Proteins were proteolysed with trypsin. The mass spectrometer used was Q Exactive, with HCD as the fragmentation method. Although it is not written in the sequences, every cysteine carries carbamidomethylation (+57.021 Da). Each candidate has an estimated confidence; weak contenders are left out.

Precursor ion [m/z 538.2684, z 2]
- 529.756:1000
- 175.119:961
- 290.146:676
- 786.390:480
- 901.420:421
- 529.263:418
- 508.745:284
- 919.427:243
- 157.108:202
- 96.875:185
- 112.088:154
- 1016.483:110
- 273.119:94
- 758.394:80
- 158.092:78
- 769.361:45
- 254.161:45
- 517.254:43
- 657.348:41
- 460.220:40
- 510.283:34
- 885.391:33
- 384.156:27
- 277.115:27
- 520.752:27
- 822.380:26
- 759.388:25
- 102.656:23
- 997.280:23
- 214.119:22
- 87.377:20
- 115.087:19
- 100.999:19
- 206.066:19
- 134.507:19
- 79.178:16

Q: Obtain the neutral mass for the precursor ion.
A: 1074.522 Da [(m/z − 1.00728) × 2].

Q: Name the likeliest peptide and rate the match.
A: RPQQFEDR
Estimated confidence: 99%

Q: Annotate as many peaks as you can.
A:
mz,ion
112.088,immonium R-NH3
157.108,y1-H2O
158.092,y1-NH3
175.119,y1
254.161,b2
273.119,y2-NH3
290.146,y2
460.220,y7(2+)
510.283,b4
529.263,precursor-H2O(2+)
529.756,precursor-NH3(2+)
657.348,b5
758.394,a6
769.361,b6-NH3
786.390,b6
822.380,y6
901.420,b7
919.427,y7

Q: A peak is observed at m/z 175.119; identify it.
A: That's y1 at m/z 175.119, in other words the last residue (R), charge 1+.

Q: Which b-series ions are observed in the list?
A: b2, b4, b5, b6 and b7.